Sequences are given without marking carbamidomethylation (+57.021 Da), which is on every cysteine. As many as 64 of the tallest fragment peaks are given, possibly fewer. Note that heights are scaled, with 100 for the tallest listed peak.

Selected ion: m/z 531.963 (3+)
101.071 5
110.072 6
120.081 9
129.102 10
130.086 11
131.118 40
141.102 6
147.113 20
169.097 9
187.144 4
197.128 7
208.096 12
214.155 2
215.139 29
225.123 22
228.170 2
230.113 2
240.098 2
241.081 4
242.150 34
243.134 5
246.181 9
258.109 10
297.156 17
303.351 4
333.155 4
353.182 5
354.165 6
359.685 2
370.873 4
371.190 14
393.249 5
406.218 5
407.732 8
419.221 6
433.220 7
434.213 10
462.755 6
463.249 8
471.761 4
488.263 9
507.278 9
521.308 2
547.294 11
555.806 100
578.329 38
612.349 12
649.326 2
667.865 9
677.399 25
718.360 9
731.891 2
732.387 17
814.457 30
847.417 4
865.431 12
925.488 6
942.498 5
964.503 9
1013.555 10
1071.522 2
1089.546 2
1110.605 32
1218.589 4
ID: no confident match

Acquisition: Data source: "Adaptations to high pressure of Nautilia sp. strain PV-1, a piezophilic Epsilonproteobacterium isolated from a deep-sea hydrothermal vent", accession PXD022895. Taxon: Nautilia sp. PV-1. Sample conditions: strain: PV-1; material: cells; genome: NZ_CP026530. The digesting enzyme was trypsin. Which instrument? Q Exactive HF.